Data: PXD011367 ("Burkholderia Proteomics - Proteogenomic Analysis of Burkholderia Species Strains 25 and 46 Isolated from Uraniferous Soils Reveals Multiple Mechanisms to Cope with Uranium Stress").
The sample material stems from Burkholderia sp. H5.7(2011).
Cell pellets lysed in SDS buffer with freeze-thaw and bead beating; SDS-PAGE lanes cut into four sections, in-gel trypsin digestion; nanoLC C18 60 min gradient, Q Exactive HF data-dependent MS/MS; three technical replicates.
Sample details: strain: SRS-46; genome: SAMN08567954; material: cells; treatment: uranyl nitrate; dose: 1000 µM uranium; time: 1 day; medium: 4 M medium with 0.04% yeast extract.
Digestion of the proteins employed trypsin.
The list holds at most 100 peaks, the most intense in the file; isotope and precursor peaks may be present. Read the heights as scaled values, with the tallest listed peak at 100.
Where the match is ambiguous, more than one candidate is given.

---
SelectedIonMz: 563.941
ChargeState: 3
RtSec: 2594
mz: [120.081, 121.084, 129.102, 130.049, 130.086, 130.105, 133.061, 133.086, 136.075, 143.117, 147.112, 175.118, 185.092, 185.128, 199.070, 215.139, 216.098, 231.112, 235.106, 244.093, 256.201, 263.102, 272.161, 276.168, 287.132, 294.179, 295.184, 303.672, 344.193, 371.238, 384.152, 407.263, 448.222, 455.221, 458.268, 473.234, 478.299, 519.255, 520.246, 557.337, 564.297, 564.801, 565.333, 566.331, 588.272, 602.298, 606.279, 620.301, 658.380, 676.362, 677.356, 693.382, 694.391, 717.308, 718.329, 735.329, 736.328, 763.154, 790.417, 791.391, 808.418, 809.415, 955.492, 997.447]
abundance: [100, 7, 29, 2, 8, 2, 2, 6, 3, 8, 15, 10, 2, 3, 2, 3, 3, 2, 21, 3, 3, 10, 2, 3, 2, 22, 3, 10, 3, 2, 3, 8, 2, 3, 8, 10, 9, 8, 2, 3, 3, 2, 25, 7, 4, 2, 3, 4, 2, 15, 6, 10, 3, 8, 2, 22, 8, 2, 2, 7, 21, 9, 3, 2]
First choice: DFKGASEFDQSALFK (very high, 99%)
Mods: none
Formula: C77H112N18O25
Theoretical neutral mass: 1688.8046 Da
Share of listed intensity explained: 73%
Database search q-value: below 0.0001
Stretches of unproven order: D1-F2, K3-G4, Q10-S11
Annotation: Imm-F at 120.081, Imm-F isotope at 121.084, y1-H2O at 129.102, y1-NH3 at 130.086, y1-H2O isotope at 130.105, y1 at 147.112, int(AL) at 185.128, b4-NH3++ at 216.098, a2 at 235.106, int(DQ) at 244.093, b2 at 263.102, int(SAL) at 272.161, y2-H2O at 276.168, int(QSA) at 287.132, y2 at 294.179, y2 isotope at 295.184, int(KGAS) at 344.193, y3 at 407.263, b4 at 448.222, y4 at 478.299, b5 at 519.255, b6-H2O at 588.272, b6 at 606.279, y6-NH3 at 676.362, y6 at 693.382, y6 isotope at 694.391, b7-H2O at 717.308, b7 at 735.329, b7 isotope at 736.328, y7-H2O at 790.417, y7-NH3 at 791.391, y7 at 808.418, y7 isotope at 809.415, y8 at 955.492